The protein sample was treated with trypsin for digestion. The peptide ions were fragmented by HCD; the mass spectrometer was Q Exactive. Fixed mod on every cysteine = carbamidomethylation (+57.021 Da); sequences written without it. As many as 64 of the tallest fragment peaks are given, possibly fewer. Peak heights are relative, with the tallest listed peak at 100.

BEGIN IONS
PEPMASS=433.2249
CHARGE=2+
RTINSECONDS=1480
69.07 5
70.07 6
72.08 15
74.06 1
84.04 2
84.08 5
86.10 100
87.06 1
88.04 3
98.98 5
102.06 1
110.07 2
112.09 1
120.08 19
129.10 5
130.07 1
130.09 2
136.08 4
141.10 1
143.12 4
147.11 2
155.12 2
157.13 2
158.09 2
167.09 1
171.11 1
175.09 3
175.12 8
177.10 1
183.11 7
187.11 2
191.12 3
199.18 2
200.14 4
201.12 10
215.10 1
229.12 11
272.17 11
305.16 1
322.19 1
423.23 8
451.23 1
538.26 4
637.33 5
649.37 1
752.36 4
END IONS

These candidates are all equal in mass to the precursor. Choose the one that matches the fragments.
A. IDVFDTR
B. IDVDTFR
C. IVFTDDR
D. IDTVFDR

(B)
Matched b and y ions by option: 5 for A, 7 for B, 2 for C and 4 for D.

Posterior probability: 0.99
Fragment matches: 86.10: immonium L/I | 120.08: immonium F | 72.08: immonium V | 229.12: b2 | 201.12: a2 | 423.23: y3 | 175.12: y1 | 637.33: y5 | 538.26: y4 | 752.36: y6 | 88.04: immonium D | 187.11: int(DV-28) | 158.09: y1-17 | 305.16: y2-17 | 215.10: int(DV) | 322.19: y2 | 74.06: immonium T | 112.09: immonium R-17